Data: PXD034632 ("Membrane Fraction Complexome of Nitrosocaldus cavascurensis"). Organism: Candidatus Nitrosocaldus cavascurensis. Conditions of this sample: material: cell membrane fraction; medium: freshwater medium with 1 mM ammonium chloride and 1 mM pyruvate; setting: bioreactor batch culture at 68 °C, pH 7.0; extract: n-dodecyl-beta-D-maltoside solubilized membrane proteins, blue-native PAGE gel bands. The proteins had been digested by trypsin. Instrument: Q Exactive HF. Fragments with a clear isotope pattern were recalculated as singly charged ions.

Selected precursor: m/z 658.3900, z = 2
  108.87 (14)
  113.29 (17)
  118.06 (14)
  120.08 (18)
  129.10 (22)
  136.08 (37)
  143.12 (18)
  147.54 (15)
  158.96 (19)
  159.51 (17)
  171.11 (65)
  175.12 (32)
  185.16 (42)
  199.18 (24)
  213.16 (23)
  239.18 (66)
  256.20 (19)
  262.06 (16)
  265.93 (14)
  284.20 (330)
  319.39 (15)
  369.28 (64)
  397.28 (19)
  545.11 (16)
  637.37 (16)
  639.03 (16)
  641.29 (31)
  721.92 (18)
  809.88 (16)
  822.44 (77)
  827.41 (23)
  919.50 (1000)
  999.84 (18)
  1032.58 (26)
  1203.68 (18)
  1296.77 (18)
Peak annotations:
175.12 y1 +R
637.37 y5
822.44 y7 +GQ
919.50 y8 +P
1032.58 y9 +L
171.11 b2 +IG
284.20 b3 +L
397.28 b4 +L
143.12 a2
256.20 a3
369.28 a4
120.08 imm F
Proposed sequence: IGLLPGQTFTIR
Posterior probability: 0.99
Runners-up: -
Mods: none
Formula: C61H102N16O16
Error: -0.4 ppm
Share of listed intensity explained: 76%
Backbone bonds with an ion: 6 of 11
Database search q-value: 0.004
Protein match: Putative prepilin peptidase (NCAV_1343, A0A2K5ASB4)
Protein positions: 146-157
Residues whose order the peaks leave open: I1-G2, G6-Q7, T8-I11